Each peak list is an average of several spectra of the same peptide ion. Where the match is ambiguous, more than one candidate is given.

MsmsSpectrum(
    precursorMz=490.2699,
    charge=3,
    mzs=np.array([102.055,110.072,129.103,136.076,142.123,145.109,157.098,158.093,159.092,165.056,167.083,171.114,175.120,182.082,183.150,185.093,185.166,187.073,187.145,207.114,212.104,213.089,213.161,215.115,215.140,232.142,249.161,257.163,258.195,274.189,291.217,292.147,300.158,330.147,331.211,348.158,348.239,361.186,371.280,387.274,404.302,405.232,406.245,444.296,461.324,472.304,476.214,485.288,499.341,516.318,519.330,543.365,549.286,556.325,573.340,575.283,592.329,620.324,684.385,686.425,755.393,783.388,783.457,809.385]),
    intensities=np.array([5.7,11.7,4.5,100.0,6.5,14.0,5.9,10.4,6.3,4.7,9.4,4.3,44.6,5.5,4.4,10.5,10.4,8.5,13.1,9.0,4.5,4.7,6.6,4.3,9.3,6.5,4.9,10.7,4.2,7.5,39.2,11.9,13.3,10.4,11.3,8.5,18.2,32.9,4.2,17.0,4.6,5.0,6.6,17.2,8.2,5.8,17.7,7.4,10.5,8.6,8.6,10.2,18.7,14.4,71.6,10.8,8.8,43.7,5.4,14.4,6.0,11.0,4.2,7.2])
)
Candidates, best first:
1. [+144.1021]-M[+15.9949]ISGAYLGEIVR (prob. 99%)
Mods: an iTRAQ 4-plex tag on the N-terminus and oxidation on M1 | Elemental formula: C62[13C]3H109N16[15N]O19S | Share of listed intensity explained: 56% | Bonds covered: 10 of 11 | Residues the ladder does not order: S3-G4
Annotated peaks: 102.055 -> imm. E; 136.076 -> imm. Y; 145.109 -> whole tag; 158.093 -> y1-NH3; 171.114 -> int. LG; 175.120 -> y1; 185.166 -> int. IV-CO; 187.073 -> int. GE; 213.161 -> int. IV; 257.163 -> y2-NH3; 274.189 -> y2; 292.147 -> b1; 300.158 -> int. LGE; 387.274 -> y3; 405.232 -> b2; 485.288 -> b4-CH4SO; 516.318 -> y4; 549.286 -> b4; 556.325 -> b5-CH4SO; 573.340 -> y5; 592.329 -> a5; 620.324 -> b5; 686.425 -> y6; 755.393 -> a6; 783.388 -> b6

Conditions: Sample: Plasmodium falciparum. Frag. method: HCD.